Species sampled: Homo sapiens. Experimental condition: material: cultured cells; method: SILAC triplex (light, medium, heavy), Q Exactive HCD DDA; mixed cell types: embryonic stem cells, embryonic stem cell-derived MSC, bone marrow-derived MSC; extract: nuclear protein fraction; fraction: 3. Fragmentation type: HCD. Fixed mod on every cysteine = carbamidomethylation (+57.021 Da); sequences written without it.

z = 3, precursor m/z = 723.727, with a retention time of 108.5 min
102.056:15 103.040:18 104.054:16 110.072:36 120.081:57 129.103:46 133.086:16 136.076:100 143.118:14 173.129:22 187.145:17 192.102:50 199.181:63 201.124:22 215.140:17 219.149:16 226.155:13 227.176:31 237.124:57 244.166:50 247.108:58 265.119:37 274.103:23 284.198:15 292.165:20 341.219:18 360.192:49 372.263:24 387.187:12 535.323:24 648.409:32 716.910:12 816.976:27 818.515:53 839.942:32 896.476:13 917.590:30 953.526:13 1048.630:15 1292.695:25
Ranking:
* YTLLSEGIDEMVGIIYKPK (99%)
Formula: C100H161N21O30S
Intensity explained: 77%
Species: Homo sapiens
Stretches of unproven order: Y1-T2, S5-I8, D9-E10, G13-I14, P18-K19
Peak annotations: {"102.056": "imm. E", "104.054": "imm. M", "129.103": "y1-H2O", "136.076": "imm. Y", "173.129": "int. LS-CO", "187.145": "int. TL-CO", "199.181": "int. LL-CO", "201.124": "int. LS", "215.140": "int. TL", "226.155": "y2-H2O", "227.176": "int. LL", "237.124": "a2", "244.166": "y2", "247.108": "b2-H2O", "265.119": "b2", "274.103": "int. SEG", "284.198": "int. GII", "292.165": "int. YK", "360.192": "b3-H2O", "372.263": "y3", "387.187": "int. LSEG", "535.323": "y4", "648.409": "y5", "818.515": "y7", "839.942": "y15++", "896.476": "y16++", "917.590": "y8", "1048.630": "y9", "1292.695": "y11"}